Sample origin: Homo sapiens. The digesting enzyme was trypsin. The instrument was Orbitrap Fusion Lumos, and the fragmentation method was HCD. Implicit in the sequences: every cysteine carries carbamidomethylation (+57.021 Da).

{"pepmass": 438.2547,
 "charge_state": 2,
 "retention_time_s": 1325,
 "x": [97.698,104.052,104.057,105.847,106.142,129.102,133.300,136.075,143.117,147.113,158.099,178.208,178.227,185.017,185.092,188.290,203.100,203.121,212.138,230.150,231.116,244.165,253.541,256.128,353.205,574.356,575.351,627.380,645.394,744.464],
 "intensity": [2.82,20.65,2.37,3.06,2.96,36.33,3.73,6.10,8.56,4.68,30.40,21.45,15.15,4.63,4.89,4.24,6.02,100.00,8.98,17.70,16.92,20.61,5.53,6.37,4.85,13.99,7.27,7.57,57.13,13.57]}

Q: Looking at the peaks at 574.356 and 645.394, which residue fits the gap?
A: The residue matching the gap of 71.038 is alanine (A), residue mass 71.037.

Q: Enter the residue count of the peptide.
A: A total of 8 residues.

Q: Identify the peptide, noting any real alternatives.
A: MVATTKPK (99%)

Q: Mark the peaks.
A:
- 104.052: imm M
- 129.102: y1-H2O
- 147.113: y1
- 203.121: a2
- 212.138: internal-TK-H2O
- 230.150: internal-TK
- 231.116: b2
- 244.165: y2
- 574.356: y5
- 627.380: y6-H2O
- 645.394: y6
- 744.464: y7

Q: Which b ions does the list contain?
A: b2.